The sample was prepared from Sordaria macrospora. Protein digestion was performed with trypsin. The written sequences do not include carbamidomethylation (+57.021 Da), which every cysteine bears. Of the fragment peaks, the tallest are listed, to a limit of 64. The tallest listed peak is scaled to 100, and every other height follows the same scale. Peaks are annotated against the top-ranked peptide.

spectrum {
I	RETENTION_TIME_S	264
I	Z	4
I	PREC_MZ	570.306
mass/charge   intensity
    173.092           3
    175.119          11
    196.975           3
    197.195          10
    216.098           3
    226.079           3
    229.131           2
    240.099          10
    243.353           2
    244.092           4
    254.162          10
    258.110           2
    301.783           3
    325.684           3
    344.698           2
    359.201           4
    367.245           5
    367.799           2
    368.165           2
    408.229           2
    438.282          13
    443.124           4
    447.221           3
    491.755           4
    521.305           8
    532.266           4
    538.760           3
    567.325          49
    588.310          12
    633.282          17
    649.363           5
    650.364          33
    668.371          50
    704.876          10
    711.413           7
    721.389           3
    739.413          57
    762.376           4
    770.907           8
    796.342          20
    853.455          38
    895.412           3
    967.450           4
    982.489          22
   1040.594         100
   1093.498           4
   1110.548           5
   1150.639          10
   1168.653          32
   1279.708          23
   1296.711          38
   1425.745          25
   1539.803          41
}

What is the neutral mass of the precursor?
The value is 2277.195 Da, the product of (m/z − 1.00728) and 4.

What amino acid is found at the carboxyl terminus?
It is arginine (R).

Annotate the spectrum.
175.119: y1 +R, 588.310: y5, 1040.594: y9, 1168.653: y10 +Q, 1296.711: y11 +Q, 1425.745: y12 +E, 1539.803: y13 +N, 254.162: b2 +RP, 367.245: b3 +I, 438.282: b4 +A, 567.325: b5 +E, 668.371: b6 +T, 739.413: b7 +A, 853.455: b8 +N, 982.489: b9 +E, 491.755: b9²⁺, 1110.548: b10 +Q, 1150.639: y10-H2O, 704.876: y12-NH3²⁺, 650.364: b6-H2O, 325.684: b6-H2O²⁺, 711.413: a7, 173.092: internal TA, 216.098: internal NE-CO, 240.099: internal EQ-H2O, 244.092: internal NE, 258.110: internal EQ

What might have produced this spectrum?
RPIAETANEQQPAKRPSTQR (99%)

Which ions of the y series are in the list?
y1, y5, y9, y10, y11, y12 and y13.

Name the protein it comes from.
Uncharacterized protein (SMACR_03282, A0A8S9A4S7), residues 208 to 227.

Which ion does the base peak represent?
The peak at m/z 1040.594 is the ion y9, which here means the last 9 residues (PAKRPSTQR), charge 1+.